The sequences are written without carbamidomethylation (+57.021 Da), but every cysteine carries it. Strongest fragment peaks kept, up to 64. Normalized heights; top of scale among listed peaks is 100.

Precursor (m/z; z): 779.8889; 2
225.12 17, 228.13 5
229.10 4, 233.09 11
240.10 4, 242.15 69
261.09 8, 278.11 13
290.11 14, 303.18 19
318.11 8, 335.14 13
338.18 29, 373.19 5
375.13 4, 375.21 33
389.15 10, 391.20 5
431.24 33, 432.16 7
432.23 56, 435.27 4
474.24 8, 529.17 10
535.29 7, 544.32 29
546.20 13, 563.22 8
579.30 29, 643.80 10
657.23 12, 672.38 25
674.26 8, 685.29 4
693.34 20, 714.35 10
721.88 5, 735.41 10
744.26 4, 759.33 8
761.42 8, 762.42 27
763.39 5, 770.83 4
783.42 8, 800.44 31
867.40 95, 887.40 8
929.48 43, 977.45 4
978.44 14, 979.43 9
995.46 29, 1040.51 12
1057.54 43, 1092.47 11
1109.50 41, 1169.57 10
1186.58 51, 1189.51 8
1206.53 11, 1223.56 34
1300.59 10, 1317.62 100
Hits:
* LQMEQQ(+0.98)QQLQQR | firm
Modified residues: deamidation on Q6
Calculated monoisotopic mass: 1557.7569 Da
Cleavages seen: 9 of 11
Protein match: Mitochondrial import receptor subunit TOM22 homolog (TOMM22, Q9NS69)
Location: 106-117
Organism: Homo sapiens
Neutral mass: 1557.763 Da
Assigned peaks: [(1317.62, "y10"), (242.15, "b2"), (1186.58, "y9"), (1057.54, "y8"), (929.48, "y7"), (431.24, "y3"), (800.44, "y6"), (544.32, "y4"), (672.38, "y5"), (303.18, "y2"), (225.12, "b2-NH3"), (1040.51, "y8-NH3"), (233.09, "int(ME-CO)"), (1300.59, "y10-NH3"), (389.15, "int(QME)"), (261.09, "int(ME)"), (887.40, "b7"), (759.33, "b6"), (373.19, "b3")]
Likely also present: GNYNNQSSNFGPMK (2+, m/z 779.34): b3 335.14, y3 375.21, y4 432.23, b5 563.22, y5 579.30, y6 693.34, y8 867.40, y9 995.46, y10 1109.50

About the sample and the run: The sample was obtained from Homo sapiens. Experimental condition: run type: fraction series; material: cell lysate tryptic digest; method: 2D SCX-RP UHPLC-MS/MS, long gradients; fraction: SCX 20 mM salt step. Proteins were cut into peptides with trypsin. The data were collected using HCD fragmentation.